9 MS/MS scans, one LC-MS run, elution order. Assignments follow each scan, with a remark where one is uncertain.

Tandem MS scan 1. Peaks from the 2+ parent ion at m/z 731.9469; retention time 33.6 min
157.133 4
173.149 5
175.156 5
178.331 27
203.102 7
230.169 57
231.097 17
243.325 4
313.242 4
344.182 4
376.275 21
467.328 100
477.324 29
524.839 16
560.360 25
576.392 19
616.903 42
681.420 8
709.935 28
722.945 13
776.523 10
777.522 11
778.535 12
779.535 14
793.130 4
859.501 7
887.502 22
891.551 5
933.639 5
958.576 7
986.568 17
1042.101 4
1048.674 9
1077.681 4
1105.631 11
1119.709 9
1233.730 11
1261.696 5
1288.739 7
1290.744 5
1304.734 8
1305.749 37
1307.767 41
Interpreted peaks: [(376.275, "y1 +K[TMT6plex]"), (477.324, "y2 +T"), (576.392, "y3 +V"), (933.639, "y4 +K[TMT6plex]"), (467.328, "y4++"), (1048.674, "y5 +D"), (524.839, "y5++"), (1119.709, "y6 +A"), (560.360, "y6++"), (616.903, "y7++ +L"), (681.420, "y8++ +E"), (231.097, "b2 +TE"), (344.182, "b3 +L"), (887.502, "b6 +ADK[TMT6plex]"), (986.568, "b7 +V"), (203.102, "a2"), (859.501, "a6"), (958.576, "a7"), (722.945, "p-H2O++"), (230.169, "whole tag")]
Matches:
1. TELADK[TMT6plex]VTK[TMT6plex] (0.99)
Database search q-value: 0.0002
Measured neutral mass: 1461.879 Da

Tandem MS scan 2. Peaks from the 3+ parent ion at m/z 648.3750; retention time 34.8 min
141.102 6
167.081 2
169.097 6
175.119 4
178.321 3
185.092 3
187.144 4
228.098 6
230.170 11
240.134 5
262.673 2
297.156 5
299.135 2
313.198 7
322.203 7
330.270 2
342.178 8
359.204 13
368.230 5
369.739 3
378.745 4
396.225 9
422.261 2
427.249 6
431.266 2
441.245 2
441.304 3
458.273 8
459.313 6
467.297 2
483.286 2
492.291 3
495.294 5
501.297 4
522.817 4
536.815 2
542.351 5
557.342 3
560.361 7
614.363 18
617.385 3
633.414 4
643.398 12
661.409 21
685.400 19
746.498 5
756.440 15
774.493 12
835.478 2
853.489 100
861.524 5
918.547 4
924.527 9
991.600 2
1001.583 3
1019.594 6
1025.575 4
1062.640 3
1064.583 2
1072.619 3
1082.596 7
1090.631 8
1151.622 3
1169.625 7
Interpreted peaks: [(175.119, "y1 +R"), (359.204, "y3 +PS"), (458.273, "y4 +V"), (557.342, "y5 +V"), (614.363, "y6 +G"), (685.400, "y7 +A"), (756.440, "y8 +A"), (853.489, "y9 +P"), (427.249, "y9++"), (924.527, "y10 +A"), (1025.575, "y11 +T"), (1082.596, "y12 +G"), (1169.625, "y13 +S"), (459.313, "b2 +K[TMT6plex]T"), (560.361, "b3 +T"), (661.409, "b4 +T"), (774.493, "b5 +L"), (861.524, "b6 +S"), (431.266, "b6++"), (918.547, "b7 +G"), (1019.594, "b8 +T"), (1090.631, "b9 +A"), (342.178, "y3-NH3"), (441.245, "y4-NH3"), (835.478, "y9-H2O"), (1064.583, "y12-H2O"), (1151.622, "y13-H2O"), (441.304, "b2-H2O"), (542.351, "b3-H2O"), (643.398, "b4-H2O"), (322.203, "b4-H2O++"), (378.745, "b5-H2O++"), (422.261, "b6-H2O++"), (1001.583, "b8-H2O"), (501.297, "b8-H2O++"), (1072.619, "b9-H2O"), (536.815, "b9-H2O++"), (330.270, "a1"), (633.414, "a4"), (746.498, "a5"), (991.600, "a8"), (1062.640, "a9"), (141.102, "int. AP-CO"), (167.081, "int. PS-H2O"), (169.097, "int. AP"), (185.092, "int. PS"), (240.134, "int. APA"), (297.156, "int. PAAG"), (396.225, "int. PAAGV"), (495.294, "int. PAAGVV"), (230.170, "whole tag")]
Matches:
1. K[TMT6plex]TTTLSGTAPAAGVVPSR (0.98)
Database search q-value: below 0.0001
Measured neutral mass: 1942.103 Da

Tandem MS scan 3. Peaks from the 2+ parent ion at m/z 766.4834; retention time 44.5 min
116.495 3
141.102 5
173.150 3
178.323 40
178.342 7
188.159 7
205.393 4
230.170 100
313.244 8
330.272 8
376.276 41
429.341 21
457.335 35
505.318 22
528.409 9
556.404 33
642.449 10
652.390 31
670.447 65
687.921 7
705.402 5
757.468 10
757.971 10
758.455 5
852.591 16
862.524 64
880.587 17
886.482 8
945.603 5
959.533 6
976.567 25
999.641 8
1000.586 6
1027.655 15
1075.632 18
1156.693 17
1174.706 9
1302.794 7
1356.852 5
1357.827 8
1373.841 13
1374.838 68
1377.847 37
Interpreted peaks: [(376.276, "y1 +K[TMT6plex]"), (505.318, "y2 +E"), (652.390, "y3 +F"), (862.524, "y5 +PL"), (976.567, "y6 +N"), (1075.632, "y7 +V"), (1174.706, "y8 +V"), (457.335, "b2 +K[TMT6plex]V"), (556.404, "b3 +V"), (670.447, "b4 +N"), (880.587, "b6 +PL"), (1027.655, "b7 +F"), (1156.693, "b8 +E"), (959.533, "y6-NH3"), (330.272, "a1"), (429.341, "a2"), (528.409, "a3"), (642.449, "a4"), (852.591, "a6"), (757.971, "p-NH3++"), (230.170, "whole tag")]
Matches:
1. K[TMT6plex]VVNPLFEK[TMT6plex] (0.75)
2. [TMT6plex]-KVVNPLFEK[TMT6plex] (0.20)
Measured neutral mass: 1530.952 Da

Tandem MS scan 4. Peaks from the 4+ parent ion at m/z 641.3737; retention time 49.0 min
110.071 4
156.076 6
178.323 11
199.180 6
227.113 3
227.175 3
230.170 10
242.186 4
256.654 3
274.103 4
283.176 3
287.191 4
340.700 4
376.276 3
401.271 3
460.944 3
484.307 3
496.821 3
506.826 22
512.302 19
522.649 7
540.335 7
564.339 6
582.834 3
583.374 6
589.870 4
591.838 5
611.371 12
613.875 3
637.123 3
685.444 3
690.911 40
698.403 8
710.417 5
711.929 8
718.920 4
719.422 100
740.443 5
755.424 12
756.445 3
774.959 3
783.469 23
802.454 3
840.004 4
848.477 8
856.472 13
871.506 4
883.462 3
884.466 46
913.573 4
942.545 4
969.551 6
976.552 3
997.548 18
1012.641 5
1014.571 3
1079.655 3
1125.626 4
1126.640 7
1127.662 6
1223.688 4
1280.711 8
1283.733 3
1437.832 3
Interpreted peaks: [(913.573, "y6"), (1012.641, "y7 +V"), (506.826, "y7++"), (1127.662, "y8 +D"), (564.339, "y8++"), (613.875, "y9++ +V"), (690.911, "y11++ +PG"), (460.944, "y11+++"), (1437.832, "y12 +G"), (719.422, "y12++"), (591.838, "b10++"), (710.417, "y12-H2O++"), (582.834, "b10-H2O++"), (637.123, "p-NH3++++"), (274.103, "int. SGE"), (230.170, "whole tag")]
Matches:
1. GPQVSGELK[TMT6plex]GPGVDVNLK[TMT6plex]GPR (0.90)
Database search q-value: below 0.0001
Measured neutral mass: 2561.466 Da

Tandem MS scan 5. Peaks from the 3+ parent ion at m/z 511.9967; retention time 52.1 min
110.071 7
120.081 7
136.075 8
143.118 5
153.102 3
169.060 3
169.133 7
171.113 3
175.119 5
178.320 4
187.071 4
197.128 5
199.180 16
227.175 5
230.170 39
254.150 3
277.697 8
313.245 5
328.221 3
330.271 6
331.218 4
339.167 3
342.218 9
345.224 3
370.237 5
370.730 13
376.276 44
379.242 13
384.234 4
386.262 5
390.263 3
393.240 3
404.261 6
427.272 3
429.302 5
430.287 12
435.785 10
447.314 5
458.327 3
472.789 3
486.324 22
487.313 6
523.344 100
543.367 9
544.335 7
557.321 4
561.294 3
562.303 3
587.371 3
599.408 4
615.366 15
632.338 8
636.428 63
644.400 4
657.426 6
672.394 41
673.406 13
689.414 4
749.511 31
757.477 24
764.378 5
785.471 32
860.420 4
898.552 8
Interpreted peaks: [(376.276, "y1 +K[TMT6plex]"), (523.344, "y2 +F"), (636.428, "y3 +L"), (749.511, "y4 +I"), (486.324, "b3 +GAK[TMT6plex]"), (615.366, "b4 +E"), (672.394, "b5 +G"), (785.471, "b6 +I"), (393.240, "b6++"), (898.552, "b7 +I"), (384.234, "b6-H2O++"), (458.327, "a3"), (587.371, "a4"), (757.477, "a6"), (143.118, "int. GI-CO"), (169.060, "int. EG-H2O"), (171.113, "int. GI"), (187.071, "int. EG"), (199.180, "int. II-CO"), (227.175, "int. II"), (429.302, "int. AK[TMT6plex]"), (120.081, "imm F"), (230.170, "whole tag")]
Matches:
1. GAK[TMT6plex]EGIILFK[TMT6plex] (0.99)
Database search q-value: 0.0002
Measured neutral mass: 1532.968 Da

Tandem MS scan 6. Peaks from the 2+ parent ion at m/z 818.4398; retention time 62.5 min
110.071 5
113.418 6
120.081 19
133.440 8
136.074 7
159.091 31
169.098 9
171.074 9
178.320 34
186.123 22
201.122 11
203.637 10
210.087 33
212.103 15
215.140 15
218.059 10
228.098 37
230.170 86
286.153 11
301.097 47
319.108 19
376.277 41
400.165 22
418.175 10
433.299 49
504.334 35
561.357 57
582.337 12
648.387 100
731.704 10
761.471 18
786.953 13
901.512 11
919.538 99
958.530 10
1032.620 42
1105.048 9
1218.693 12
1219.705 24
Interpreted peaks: [(376.277, "y1 +K[TMT6plex]"), (433.299, "y2 +G"), (504.334, "y3 +A"), (561.357, "y4 +G"), (648.387, "y5 +S"), (761.471, "y6 +L"), (919.538, "y8 +TG"), (1032.620, "y9 +L"), (1218.693, "y10 +W"), (218.059, "b2 +GC[Carbamidomethyl]"), (319.108, "b3 +T"), (418.175, "b4 +V"), (301.097, "b3-H2O"), (400.165, "b4-H2O"), (201.122, "int. TV"), (215.140, "int. LT"), (286.153, "int. VW"), (159.091, "imm W"), (230.170, "whole tag")]
Matches:
1. GC[Carbamidomethyl]TVWLTGLSGAGK[TMT6plex] (0.99)
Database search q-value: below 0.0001
Measured neutral mass: 1634.865 Da

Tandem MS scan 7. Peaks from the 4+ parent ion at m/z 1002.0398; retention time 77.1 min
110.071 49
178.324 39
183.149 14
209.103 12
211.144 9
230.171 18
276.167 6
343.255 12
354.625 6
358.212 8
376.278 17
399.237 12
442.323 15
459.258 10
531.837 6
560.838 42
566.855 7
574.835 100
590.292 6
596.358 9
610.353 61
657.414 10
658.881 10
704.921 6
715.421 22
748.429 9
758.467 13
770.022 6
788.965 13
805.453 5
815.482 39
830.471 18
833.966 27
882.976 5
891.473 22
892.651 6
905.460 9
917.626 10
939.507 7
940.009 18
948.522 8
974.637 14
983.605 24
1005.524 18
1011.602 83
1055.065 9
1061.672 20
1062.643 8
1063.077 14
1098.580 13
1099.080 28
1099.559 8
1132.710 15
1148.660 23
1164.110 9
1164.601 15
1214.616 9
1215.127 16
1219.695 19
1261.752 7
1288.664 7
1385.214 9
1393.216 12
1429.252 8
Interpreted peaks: [(376.278, "y1 +K[TMT6plex]"), (917.626, "y4 +PSK[TMT6plex]"), (974.637, "y5 +G"), (1061.672, "y6 +S"), (1132.710, "y7 +A"), (566.855, "y7++"), (1261.752, "y8 +E"), (704.921, "y9++ +F"), (748.429, "y10++ +S"), (805.453, "y11++ +N"), (833.966, "y12++ +G"), (891.473, "y13++ +D"), (1005.524, "y15++ +EV"), (1055.065, "y16++ +V"), (1098.580, "y17++ +S"), (1164.110, "y18++ +M"), (1214.616, "y19++ +T"), (1393.216, "y22++ +PIF"), (343.255, "b1 +[TMT6plex]-L"), (442.323, "b2 +V"), (657.414, "b4 +SQ"), (758.467, "b5 +T"), (815.482, "b6 +G"), (1011.602, "b8 +PV"), (1148.660, "b9 +H"), (574.835, "b9++"), (1219.695, "b10 +A"), (610.353, "b10++"), (658.881, "b11++ +P"), (715.421, "b12++ +I"), (788.965, "b13++ +F"), (948.522, "b16++ +TMS"), (882.976, "y13-NH3++"), (830.471, "b14-H2O++"), (939.507, "b16-H2O++"), (940.009, "b16-NH3++"), (983.605, "a8"), (183.149, "int. PI-CO"), (209.103, "int. HA"), (211.144, "int. PI"), (358.212, "int. PIF"), (459.258, "int. PIFT"), (110.071, "imm H"), (230.171, "whole tag"), (1099.080, "y17++ 13C"), (1215.127, "y19++ 13C")]
Matches:
1. [TMT6plex]-LVSQTGPVHAPIFTMSVEVDGNSFEASGPSK[TMT6plex]K[TMT6plex] with an M+1 precursor (0.99)
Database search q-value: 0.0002
Measured neutral mass: 4004.130 Da (M+1 peak)

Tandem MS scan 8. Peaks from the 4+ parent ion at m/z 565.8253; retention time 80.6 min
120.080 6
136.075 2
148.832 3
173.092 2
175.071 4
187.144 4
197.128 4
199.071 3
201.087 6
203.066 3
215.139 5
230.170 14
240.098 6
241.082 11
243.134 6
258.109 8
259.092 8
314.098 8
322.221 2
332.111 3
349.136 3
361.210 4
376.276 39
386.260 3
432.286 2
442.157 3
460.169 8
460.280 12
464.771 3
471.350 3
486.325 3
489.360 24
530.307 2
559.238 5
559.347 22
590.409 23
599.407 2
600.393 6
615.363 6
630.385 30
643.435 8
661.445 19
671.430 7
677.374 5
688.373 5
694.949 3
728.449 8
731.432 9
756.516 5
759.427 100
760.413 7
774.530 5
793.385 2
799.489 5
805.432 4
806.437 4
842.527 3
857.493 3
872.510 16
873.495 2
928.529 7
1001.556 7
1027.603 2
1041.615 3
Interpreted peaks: [(376.276, "y1 +K[TMT6plex]"), (489.360, "y2 +L"), (590.409, "y3 +T"), (661.445, "y4 +A"), (774.530, "y5 +L"), (694.949, "y8++ +K[TMT6plex]QE"), (203.066, "b2 +DS"), (332.111, "b3 +E"), (460.169, "b4 +Q"), (559.238, "b5 +V"), (471.350, "y2-H2O"), (643.435, "y4-H2O"), (322.221, "y4-H2O++"), (756.516, "y5-H2O"), (842.527, "y11-H2O++"), (314.098, "b3-H2O"), (442.157, "b4-H2O"), (175.071, "a2"), (599.407, "int. LK[TMT6plex]Q"), (600.393, "int. ELK[TMT6plex]"), (671.430, "int. AELK[TMT6plex]"), (728.449, "int. ELK[TMT6plex]Q"), (230.170, "whole tag")]
Matches:
1. DSEQVAELK[TMT6plex]QELATLK[TMT6plex] (0.99)
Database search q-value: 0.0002
Measured neutral mass: 2259.272 Da

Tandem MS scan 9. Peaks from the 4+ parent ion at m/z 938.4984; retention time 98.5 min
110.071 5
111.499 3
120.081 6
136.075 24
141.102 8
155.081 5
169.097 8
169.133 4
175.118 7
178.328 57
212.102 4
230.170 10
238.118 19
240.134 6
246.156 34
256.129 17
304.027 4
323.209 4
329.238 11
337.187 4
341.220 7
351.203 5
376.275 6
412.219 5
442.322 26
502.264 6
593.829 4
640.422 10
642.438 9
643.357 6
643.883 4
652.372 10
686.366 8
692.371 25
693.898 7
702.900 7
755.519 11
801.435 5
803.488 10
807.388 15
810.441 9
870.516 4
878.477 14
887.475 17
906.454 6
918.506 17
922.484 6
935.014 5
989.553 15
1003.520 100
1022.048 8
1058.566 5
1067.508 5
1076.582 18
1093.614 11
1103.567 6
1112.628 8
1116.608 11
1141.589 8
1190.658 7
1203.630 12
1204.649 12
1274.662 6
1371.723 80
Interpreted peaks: [(175.118, "y1 +R"), (246.156, "y2 +A"), (692.371, "y6"), (807.388, "y7 +D"), (906.454, "y8 +V"), (1003.520, "y9 +P"), (502.264, "y9++"), (1116.608, "y10 +L"), (1203.630, "y11 +S"), (1274.662, "y12 +A"), (1371.723, "y13 +P"), (686.366, "y13++"), (652.372, "b10++"), (702.900, "b11++ +T"), (810.441, "b14++ +ASG"), (887.475, "b16++ +PG"), (593.829, "b9-H2O++"), (693.898, "b11-H2O++"), (801.435, "b14-H2O++"), (878.477, "b16-H2O++"), (935.014, "b17-H2O++"), (1022.048, "b19-H2O++"), (1103.567, "b20-H2O++"), (141.102, "int. PA-CO"), (155.081, "int. GP"), (169.097, "int. PA"), (212.102, "int. GPG"), (238.118, "int. PAS-H2O"), (256.129, "int. PAS"), (120.081, "imm F"), (136.075, "imm Y"), (230.170, "whole tag")]
Matches:
1. VLPTYDASK[TMT6plex]VTASGPGLSSYGVPASLPVDFAIDAR (0.90)
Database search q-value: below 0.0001
Measured neutral mass: 3749.964 Da

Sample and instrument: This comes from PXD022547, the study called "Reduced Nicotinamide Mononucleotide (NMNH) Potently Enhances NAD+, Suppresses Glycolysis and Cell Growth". Sample source (organism): Homo sapiens. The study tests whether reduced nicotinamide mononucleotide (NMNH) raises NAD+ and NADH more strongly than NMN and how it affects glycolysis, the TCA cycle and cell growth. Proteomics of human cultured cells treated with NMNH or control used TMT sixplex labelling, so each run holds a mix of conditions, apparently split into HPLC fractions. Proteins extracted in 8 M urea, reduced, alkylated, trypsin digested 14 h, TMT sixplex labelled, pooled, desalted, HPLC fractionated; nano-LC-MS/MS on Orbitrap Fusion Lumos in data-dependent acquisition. Sample conditions: material: cultured cells. The peptides come from proteins digested with trypsin. These are HCD spectra acquired on Orbitrap Fusion Lumos.